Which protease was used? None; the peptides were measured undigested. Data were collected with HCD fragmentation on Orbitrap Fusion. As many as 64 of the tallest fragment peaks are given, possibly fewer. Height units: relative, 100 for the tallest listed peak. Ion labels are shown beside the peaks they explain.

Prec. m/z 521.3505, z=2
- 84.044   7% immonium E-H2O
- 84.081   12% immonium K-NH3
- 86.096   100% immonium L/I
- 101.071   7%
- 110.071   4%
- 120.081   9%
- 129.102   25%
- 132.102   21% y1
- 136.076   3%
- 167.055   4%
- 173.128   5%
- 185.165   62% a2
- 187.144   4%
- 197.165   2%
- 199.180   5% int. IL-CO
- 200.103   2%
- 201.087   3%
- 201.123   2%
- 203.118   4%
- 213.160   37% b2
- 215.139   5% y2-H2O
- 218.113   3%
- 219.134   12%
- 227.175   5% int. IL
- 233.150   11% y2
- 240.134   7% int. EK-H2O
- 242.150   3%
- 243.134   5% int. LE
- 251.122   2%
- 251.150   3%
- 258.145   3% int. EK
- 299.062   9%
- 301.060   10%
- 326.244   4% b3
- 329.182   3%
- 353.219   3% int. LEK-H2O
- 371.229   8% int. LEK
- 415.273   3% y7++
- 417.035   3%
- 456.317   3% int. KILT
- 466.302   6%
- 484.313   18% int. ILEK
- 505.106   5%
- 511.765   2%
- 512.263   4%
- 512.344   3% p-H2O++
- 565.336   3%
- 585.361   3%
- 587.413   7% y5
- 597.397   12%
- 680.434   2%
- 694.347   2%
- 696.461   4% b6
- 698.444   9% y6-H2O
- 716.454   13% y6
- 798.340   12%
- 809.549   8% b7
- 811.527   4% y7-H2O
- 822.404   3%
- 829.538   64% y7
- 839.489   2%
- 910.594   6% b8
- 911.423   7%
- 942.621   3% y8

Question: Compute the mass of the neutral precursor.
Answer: The expression (m/z − 1.00728) × 2 evaluates to 1040.686 Da.

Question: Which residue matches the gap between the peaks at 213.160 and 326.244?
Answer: Difference 113.084, in line with leucine or isoleucine (L/I) (residue mass 113.084).

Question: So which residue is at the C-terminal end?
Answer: Leucine or isoleucine, symbol L/I.

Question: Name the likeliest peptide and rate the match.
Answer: VILEKILTI
How sure: 99%